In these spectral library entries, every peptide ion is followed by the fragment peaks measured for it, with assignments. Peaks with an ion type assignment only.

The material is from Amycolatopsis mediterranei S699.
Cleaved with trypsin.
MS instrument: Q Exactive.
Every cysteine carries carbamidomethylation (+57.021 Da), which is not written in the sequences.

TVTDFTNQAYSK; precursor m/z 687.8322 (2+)
101.071	5	imm Q
120.081	8	imm F
129.102	7	y1-H2O
130.086	3	y1-NH3
136.076	3	imm Y
147.113	4	y1
173.128	100	a2
189.087	3	int(TD-CO)
201.123	33	b2
216.134	2	y2-H2O
217.082	6	int(TD)
234.145	10	y2
249.123	2	int(FT)
302.172	3	b3
364.150	2	int(TDF)
397.207	7	y3
417.198	2	b4
468.245	8	y4
479.733	1	y8 2+
579.276	3	y5-NH3
596.307	3	y5
678.825	2	prec-H2O 2+
710.346	10	y6
794.360	1	y7-NH3
811.396	16	y7
958.461	15	y8
1073.489	11	y9
1156.521	3	y10-H2O
1174.539	30	y10
Match confidence: 0.99